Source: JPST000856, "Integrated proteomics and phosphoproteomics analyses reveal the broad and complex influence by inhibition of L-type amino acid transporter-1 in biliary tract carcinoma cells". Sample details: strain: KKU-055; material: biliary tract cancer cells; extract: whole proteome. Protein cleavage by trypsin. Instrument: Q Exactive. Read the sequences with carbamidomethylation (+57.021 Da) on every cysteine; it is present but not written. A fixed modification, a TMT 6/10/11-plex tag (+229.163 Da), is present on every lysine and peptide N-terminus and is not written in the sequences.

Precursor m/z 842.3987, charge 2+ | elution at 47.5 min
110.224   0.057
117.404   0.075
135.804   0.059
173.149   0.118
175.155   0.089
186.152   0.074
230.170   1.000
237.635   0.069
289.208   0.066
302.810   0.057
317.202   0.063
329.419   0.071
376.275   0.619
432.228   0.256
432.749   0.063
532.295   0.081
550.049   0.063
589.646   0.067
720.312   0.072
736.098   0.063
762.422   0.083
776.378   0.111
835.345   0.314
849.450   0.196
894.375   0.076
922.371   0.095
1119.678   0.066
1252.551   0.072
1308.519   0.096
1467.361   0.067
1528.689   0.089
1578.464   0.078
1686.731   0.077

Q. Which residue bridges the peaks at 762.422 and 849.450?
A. Peak-to-peak difference 87.028; matches serine (S), residue mass 87.032.

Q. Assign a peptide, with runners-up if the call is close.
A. SDGACDSPSSDK - high, 99%

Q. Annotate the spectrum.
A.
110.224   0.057 none
117.404   0.075 none
135.804   0.059 none
173.149   0.118 none
175.155   0.089 none
186.152   0.074 none
230.170   1.000 cleaved tag
237.635   0.069 none
289.208   0.066 a1
302.810   0.057 none
317.202   0.063 b1
329.419   0.071 none
376.275   0.619 y1
432.228   0.256 b2
432.749   0.063 none
532.295   0.081 none
550.049   0.063 none
589.646   0.067 none
720.312   0.072 b5
736.098   0.063 none
762.422   0.083 y5
776.378   0.111 none
835.345   0.314 b6
849.450   0.196 y6
894.375   0.076 a7
922.371   0.095 b7
1119.678   0.066 none
1252.551   0.072 none
1308.519   0.096 b11
1467.361   0.067 none
1528.689   0.089 none
1578.464   0.078 none
1686.731   0.077 none

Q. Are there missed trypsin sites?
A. Missed cleavages: none.